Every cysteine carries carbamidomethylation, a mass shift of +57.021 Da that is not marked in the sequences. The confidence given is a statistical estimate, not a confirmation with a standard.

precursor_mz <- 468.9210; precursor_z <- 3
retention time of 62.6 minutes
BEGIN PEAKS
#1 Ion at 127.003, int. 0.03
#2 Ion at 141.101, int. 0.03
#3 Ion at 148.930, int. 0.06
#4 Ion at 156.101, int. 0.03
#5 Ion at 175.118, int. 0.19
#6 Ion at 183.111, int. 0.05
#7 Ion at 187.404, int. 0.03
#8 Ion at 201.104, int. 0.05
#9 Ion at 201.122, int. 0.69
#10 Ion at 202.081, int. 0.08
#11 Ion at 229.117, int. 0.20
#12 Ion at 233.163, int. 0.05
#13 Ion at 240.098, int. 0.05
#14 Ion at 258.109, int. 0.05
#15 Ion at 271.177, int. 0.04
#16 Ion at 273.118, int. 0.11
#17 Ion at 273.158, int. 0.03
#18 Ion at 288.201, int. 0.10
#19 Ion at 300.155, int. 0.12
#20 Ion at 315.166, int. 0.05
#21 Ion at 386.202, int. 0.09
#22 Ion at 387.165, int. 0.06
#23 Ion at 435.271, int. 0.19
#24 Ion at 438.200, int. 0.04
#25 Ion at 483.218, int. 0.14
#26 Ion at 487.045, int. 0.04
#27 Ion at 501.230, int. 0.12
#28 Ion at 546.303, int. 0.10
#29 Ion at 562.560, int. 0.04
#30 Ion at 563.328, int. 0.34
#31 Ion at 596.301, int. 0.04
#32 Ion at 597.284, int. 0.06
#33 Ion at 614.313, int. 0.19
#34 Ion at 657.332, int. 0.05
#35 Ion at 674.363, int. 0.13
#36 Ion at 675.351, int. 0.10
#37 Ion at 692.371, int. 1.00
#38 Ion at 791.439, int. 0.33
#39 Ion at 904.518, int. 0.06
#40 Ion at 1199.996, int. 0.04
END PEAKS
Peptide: DLASNLVEQFLR
Match confidence: 99%
Calculated monoisotopic mass: 1403.7409 Da
Explained intensity: 88%
Cleavages seen: 9 of 11
Protein match: Importin beta SMX1 (SXM1, Q04175)
Observed mass: 1403.741 Da
Residues whose order the peaks leave open: D1-L2, S4-N5
Peak assignments:
y5 692.371
a2 201.122
y4 563.328
y6 791.439
b2 229.117
y1 175.118
b6 614.313
y3 435.271
b5-H2O 483.218
y5-H2O 674.363
b5 501.230
b3 300.155
internal-ASN 273.118
y4-NH3 546.303
y2 288.201
y5-NH3 675.351
internal-LASN 386.202
internal-SN 202.081
y7 904.518
b6-NH3 597.284
internal-SNL 315.166
internal-EQ 258.109
internal-EQ-H2O 240.098
b6-H2O 596.301
y2-NH3 271.177

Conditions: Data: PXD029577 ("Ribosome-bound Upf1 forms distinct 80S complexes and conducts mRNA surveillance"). The sample was obtained from Saccharomyces cerevisiae. Experimental condition: method: Orbitrap Fusion Lumos, C-terminal FLAG tag dataset. Peptides were generated by digestion with trypsin.